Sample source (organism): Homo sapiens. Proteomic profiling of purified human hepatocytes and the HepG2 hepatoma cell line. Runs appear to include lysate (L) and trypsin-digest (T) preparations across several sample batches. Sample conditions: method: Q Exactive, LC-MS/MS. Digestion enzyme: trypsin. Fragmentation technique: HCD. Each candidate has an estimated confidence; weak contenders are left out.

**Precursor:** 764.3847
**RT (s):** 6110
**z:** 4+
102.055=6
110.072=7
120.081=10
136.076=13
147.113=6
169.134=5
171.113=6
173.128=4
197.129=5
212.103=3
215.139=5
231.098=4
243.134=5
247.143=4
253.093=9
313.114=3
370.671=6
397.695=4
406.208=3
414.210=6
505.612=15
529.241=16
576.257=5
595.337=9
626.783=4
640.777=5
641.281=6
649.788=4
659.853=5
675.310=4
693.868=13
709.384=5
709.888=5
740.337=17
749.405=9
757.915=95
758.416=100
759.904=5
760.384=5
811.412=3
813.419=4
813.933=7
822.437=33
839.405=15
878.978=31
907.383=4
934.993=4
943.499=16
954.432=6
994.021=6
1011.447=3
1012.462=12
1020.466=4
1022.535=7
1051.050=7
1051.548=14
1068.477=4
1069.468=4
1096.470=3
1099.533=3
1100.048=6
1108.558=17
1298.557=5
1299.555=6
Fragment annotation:
147.113	y1 +K
595.337	y9++
659.853	y10++ +E
709.384	y11++ +V
757.915	y12++ +P
505.612	y12+++
822.437	y13++ +E
878.978	y14++ +L
943.499	y15++ +E
994.021	y16++ +T
1022.535	y17++ +G
1051.050	y18++ +G
1108.558	y19++ +N[Deamidated]
414.210	b3 +LYH
529.241	b4 +D
740.337	b6 +PN
370.671	b6++
839.405	b7 +V
954.432	b8 +N[Deamidated]
1011.447	b9 +G
1068.477	b10 +G
1298.557	b12 +TE
649.788	b12++
749.405	y12-NH3++
934.993	y15-NH3++
1100.048	y19-NH3++
576.257	b11-H2O++
640.777	b12-H2O++
811.412	a7
169.134	int(PV-CO)
197.129	int(PV)
212.103	int(PN)
215.139	int(EL-CO)
231.098	int(TE)
243.134	int(EL)
253.093	int(HD)
102.055	imm(E)
110.072	imm(H)
136.076	imm(Y)
641.281	b12-H2O++ isotope
709.888	y11++ isotope
758.416	y12++ isotope
1051.548	y18++ isotope
1299.555	b12 isotope
Best hit: LYHDPNVN[Deamidated]GGTELEPVEGNPYRRIWK, high
Calculated monoisotopic mass: 3053.4995 Da; Precursor error: +3.3 ppm; Share of listed intensity explained: 84%; Source protein: Nuclear pore complex protein Nup107 (NUP107, P57740); Location: 383-408; Taxon: Homo sapiens; Residues whose order the peaks leave open: L1-H3, P5-N6, G18-W25